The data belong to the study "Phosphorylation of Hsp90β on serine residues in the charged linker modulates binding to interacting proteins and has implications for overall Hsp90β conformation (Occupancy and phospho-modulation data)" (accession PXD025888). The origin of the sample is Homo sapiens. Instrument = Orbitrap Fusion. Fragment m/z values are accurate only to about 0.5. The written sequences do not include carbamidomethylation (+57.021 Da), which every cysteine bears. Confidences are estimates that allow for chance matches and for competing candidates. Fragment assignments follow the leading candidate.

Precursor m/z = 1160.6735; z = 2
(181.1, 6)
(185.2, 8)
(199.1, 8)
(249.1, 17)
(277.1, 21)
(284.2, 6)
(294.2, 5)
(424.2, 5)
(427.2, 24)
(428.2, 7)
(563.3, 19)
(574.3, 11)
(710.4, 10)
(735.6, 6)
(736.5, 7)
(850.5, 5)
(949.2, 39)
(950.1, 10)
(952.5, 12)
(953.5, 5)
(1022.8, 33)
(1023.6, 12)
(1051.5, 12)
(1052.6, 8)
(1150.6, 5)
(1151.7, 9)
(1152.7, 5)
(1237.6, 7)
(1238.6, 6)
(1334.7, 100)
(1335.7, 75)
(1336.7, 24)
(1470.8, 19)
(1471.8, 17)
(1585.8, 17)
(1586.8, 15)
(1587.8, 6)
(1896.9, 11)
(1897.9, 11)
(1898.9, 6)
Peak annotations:
y1 +R(+10.01)	185.2
y2 +V	284.2
y8	952.5
y9 +V	1051.5
y10 +V	1150.6
y11 +S	1237.6
y12 +P	1334.7
y13 +K(+8.01)	1470.8
y13^2	736.5
y14 +D	1585.8
y17 +PTL	1896.9
y17^2	949.2
y18^2 +F	1022.8
b2 +YI	277.1
b3 +F	424.2
b7	850.5
a2	249.1
parent-18^2	1151.7
y8 M+1	953.5
y9 M+1	1052.6
y11 M+1	1238.6
y12 M+1	1335.7
y13 M+1	1471.8
y14 M+1	1586.8
y17 M+1	1897.9
Candidates, best first:
- YIFPTLDK(+8.01)PSVVSLQNLIVR(+10.01) [99%]
Mods: a heavy SILAC label on K8 and a heavy SILAC label on R20
Elemental formula: C96[13C]12H176N20[15N]6O29
Monoisotopic mass: 2319.3321 Da
Error: +0.1 ppm
Backbone bonds with an ion: 11 of 19
From protein: Rho guanine nucleotide exchange factor 2 (ARHGEF2, Q92974)
Position in protein: 510-529
Observed mass: 2319.332 Da
Residues the ladder does not order: Y1-I2, P4-L6, S13-I18